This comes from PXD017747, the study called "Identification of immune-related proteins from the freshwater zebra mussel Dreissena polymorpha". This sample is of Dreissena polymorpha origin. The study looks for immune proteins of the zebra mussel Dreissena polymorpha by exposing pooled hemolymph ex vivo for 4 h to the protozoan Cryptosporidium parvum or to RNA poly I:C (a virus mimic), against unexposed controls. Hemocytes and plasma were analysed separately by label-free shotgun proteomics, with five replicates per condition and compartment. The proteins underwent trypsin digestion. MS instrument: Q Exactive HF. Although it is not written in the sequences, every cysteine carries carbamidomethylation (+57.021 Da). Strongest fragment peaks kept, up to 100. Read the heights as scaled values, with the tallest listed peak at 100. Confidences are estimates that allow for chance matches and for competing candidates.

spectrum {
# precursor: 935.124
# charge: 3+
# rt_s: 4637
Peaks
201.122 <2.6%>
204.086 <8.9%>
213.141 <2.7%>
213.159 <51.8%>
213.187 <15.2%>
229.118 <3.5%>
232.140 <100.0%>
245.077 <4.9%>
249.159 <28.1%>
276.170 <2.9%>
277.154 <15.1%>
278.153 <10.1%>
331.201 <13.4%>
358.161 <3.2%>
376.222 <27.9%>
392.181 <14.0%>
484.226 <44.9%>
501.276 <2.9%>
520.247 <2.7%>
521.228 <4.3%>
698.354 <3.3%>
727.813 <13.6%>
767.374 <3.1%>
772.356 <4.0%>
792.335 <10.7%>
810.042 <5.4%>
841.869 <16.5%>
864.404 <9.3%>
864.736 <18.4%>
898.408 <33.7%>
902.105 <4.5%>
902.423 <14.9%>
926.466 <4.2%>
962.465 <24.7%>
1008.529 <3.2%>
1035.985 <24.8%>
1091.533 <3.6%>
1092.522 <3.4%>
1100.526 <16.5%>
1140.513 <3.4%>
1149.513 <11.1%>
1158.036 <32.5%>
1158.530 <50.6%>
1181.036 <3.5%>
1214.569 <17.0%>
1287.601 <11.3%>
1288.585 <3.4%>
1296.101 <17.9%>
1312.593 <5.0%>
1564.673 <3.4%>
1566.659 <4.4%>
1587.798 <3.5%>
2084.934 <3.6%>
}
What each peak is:
- y2, 232.140
- y4, 484.226
- y11 2+, 727.813
- y12 2+, 792.335
- y13 2+, 841.869
- y14 2+, 898.408
- y15 2+, 962.465
- y16 2+, 1035.985
- y17 2+, 1100.526
- y18 2+, 1158.036
- y19 2+, 1214.569
- y20 2+, 1296.101
- y20 3+, 864.404
- b2, 213.159
- b3, 376.222
- b8, 1008.529
- y18-NH3 2+, 1149.513
- y20-NH3 2+, 1287.601
- int(ID-CO), 201.122
- int(ID), 229.118
- int(DE), 245.077
- int(LY-CO), 249.159
- int(FK), 276.170
- int(LY), 277.154
- int(IDE), 358.161
- int(YID), 392.181
- y20 3+ M+1, 864.736
- y18 2+ M+1, 1158.530
Peptide: VLYIDEFKLVEYVCNYRDHDGR (almost certain, 99%)
Calculated mass: 2802.3435 Da; Matched intensity: 82%